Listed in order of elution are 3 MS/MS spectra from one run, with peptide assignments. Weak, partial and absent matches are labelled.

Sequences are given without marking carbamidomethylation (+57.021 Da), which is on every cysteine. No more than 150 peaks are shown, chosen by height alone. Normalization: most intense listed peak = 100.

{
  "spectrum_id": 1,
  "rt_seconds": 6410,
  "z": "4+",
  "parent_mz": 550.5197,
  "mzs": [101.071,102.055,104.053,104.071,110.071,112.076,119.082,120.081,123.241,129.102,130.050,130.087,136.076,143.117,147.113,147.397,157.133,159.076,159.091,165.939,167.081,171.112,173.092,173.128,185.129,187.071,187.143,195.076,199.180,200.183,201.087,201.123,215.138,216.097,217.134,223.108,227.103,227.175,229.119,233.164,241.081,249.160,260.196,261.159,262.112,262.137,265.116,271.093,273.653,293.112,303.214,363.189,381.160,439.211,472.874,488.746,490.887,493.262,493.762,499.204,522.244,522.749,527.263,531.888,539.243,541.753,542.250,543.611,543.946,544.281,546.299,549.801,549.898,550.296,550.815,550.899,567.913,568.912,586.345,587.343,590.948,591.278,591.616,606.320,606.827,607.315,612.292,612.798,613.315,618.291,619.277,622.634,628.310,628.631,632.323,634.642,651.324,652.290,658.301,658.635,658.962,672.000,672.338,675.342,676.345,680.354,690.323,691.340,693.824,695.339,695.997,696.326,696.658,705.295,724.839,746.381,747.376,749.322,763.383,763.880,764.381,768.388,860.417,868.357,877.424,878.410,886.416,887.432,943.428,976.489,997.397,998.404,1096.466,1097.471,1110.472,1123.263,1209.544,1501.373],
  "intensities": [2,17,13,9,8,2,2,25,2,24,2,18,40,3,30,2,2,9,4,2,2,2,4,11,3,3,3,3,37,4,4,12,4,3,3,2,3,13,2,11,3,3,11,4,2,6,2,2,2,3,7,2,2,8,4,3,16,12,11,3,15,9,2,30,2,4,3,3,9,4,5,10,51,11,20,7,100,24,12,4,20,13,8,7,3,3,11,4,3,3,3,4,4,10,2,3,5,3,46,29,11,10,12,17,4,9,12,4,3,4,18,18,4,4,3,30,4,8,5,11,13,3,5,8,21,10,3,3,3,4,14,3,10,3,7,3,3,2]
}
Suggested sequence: ILSDMRSQYEVMAEQN[Deamidated]RK, probability 0.80; ILSDMRSQYEVMAEQ[Deamidated]NRK, probability 0.20
Positional isomers that this scan does not fully resolve.
Protein's organism: Homo sapiens
Labelled peaks (best match): y16+++ (658.301); immonium Y (136.076); a2 (199.180); y1 (147.113); y6 (746.381); y16+++ M+1 (658.635); y1-H2O (129.102); y7 (877.424); y14+++ (590.948); y17+++ M+1 (696.326); y17+++ (695.997); y1-NH3 (130.087); y5 (675.342); immonium E (102.055); y17++++ (522.244); y14+++ M+1 (591.278); b2 (227.175); immonium M (104.053); y11-NH3++ (690.323); b10++ (612.292); y7++ (439.211); y14+++ M+2 (591.616); y2 (303.214); y4 (546.299); b10++ M+1 (612.798); y5 M+1 (676.345); y8 (976.489); y17+++ M+2 (696.658); a2 M+1 (200.183); y15++ (943.428); y8++ (488.746); y4++ (273.653); immonium Q (101.071)

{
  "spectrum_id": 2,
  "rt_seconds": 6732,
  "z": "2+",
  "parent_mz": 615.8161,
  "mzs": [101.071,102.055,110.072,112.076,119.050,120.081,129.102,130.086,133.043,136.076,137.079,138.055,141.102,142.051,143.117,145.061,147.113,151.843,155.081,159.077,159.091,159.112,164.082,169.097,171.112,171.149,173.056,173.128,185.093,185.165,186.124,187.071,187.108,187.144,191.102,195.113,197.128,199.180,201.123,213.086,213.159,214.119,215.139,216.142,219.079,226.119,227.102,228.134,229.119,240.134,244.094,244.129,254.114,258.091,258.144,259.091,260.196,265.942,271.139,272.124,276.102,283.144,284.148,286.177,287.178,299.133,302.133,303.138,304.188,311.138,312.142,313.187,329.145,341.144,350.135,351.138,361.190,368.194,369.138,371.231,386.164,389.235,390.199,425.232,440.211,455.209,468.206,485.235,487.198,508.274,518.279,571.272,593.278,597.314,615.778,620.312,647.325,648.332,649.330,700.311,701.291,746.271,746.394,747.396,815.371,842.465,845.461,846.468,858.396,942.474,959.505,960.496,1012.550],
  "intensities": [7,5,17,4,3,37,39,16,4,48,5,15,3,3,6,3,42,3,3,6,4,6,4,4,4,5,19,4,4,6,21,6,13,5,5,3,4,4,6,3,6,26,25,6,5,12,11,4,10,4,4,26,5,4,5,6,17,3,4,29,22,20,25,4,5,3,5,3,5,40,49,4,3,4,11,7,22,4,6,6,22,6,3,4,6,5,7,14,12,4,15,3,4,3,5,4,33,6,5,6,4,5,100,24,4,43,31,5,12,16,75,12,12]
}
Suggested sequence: DGVNVVEEEIK, probability 0.99
Formula: C52H87N13O21; Precursor error: +3.0 ppm; Protein's organism: Homo sapiens
Labelled peaks: y6 (746.394); y8 (959.505); y1 (147.113); y1-H2O (129.102); y5 (647.325); y7 (845.461); b3 (272.124); a3 (244.129); y6 M+1 (747.396); b4 (386.164); b2 (173.056); y2 (260.196); y8-NH3 (942.474); y1-NH3 (130.086); y4 (518.279); b5 (485.235); b5-NH3 (468.206); y5 M+1 (648.332); y3 (389.235); b4-NH3 (369.138); y3-H2O (371.231); b3-H2O (254.114); y7 M+1 (846.468); immonium E (102.055); y5 M+2 (649.330); int(VNV) (313.187); int(GVN) (271.139); a2 (145.061)

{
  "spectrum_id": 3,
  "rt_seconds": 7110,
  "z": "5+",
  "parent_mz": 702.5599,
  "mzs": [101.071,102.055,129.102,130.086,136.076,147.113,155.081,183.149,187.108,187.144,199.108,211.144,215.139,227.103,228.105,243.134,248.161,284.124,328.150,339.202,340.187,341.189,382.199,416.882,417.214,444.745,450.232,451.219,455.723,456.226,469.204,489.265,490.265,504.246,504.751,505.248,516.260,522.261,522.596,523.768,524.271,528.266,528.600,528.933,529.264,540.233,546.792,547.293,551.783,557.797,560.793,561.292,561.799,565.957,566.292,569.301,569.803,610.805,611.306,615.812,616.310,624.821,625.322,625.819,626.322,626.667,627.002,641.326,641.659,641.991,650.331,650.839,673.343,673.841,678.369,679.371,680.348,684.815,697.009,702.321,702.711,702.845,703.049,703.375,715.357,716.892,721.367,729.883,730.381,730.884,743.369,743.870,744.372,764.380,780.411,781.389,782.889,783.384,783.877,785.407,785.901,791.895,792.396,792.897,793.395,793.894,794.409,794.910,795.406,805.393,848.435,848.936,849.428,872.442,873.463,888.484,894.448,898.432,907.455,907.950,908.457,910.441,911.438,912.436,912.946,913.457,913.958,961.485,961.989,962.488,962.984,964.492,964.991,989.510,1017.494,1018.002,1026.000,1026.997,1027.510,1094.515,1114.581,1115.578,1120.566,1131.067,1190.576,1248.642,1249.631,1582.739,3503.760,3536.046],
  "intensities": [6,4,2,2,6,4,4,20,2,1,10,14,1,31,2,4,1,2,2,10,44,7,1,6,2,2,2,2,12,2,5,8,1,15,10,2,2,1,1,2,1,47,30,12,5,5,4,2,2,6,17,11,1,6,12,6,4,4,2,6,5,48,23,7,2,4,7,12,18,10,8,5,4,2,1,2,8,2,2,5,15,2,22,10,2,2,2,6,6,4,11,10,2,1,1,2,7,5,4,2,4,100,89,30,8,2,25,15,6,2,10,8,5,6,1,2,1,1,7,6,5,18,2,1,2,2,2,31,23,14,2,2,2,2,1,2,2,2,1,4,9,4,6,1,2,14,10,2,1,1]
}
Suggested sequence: ERGHTVTEPIQPLEPELPGEGQPEARATPGSTK, probability 0.99
Formula: C150H242N44O53; Precursor error: +1.1 ppm; Protein's organism: Homo sapiens
Labelled peaks: y16++ (791.895); y16++ M+1 (792.396); b11++ (624.821); y16+++ (528.266); int(EPI) (340.187); int(EP) (227.103); y19++ (961.485); y16++ M+2 (792.897); y16+++ M+1 (528.600); b14++ (794.409); b11++ M+1 (625.322); y19++ M+1 (961.989); int(PI-CO) (183.149); b8 (910.441); y19+++ M+1 (641.659); b10++ (560.793); b14++ M+1 (794.910); b9++ (504.246); int(PI) (211.144); y19++ M+2 (962.488); b11 (1248.642); y19+++ (641.326); b8++ (455.723); y16+++ M+2 (528.933); y17+++ M+1 (566.292); b10++ M+1 (561.292); y15++ (743.369); int(PIQ) (339.202); y19+++ M+2 (641.991); y17++ (848.435); b9++ M+1 (504.751); int(TP) (199.108); y15++ M+1 (743.870); y11 (1114.581); y17++ M+1 (848.936); y5 (489.265); y16++ M+3 (793.395); b6 (680.348); y13++ (650.331); int(EPI) M+1 (341.189); y16-H2O++ (782.889); b16++ (907.455); b11++ M+2 (625.819); y11++ (557.797); y17+++ (565.957); b11-H2O++ (615.812); b11+++ (416.882); b13++ M+1 (730.381); b13++ (729.883); b10 (1120.566); b14++ M+2 (795.406); immonium Q (101.071); b16++ M+1 (907.950); y16-H2O++ M+1 (783.384); b11-H2O++ M+1 (616.310); int(PGEGQ) (469.204); y16+++ M+3 (529.264); b16++ M+2 (908.457); int(LE) (243.134); y11 M+1 (1115.578); b13++ M+2 (730.884); y1 (147.113); b12++ (673.343); int(PG) (155.081); b14-NH3++ (785.901); a1 (102.055); int(PGE) (284.124); b14-H2O++ (785.407); b11+++ M+1 (417.214); b8 M+1 (911.438); y9 (888.484); y15++ M+2 (744.372); b12++ M+1 (673.841); y20++ (1026.000); int(EP) M+1 (228.105); y18++ (912.946); b8++ M+1 (456.226); y20-NH3++ M+1 (1018.002); y1-NH3 (130.086); y1-H2O (129.102); b7 (781.389); b13-NH3++ (721.367); y19++ M+3 (962.984); y9++ (444.745); int(TEP) (328.150); int(PEARAT) (626.322); b10-H2O++ (551.783); b9++ M+2 (505.248); y2 (248.161); y22++ (1131.067); int(LE-CO) (215.139); b7-H2O++ (382.199); y20-NH3++ (1017.494); b7-NH3 (764.380); b8 M+2 (912.436); y5 M+1 (490.265)

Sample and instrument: Sample species: Homo sapiens. Sample details: material: colorectal tissue, microdissected cells (FFPE); clinical group: cancer. Proteins were subjected to digestion with trypsin. Fragmentation used: HCD.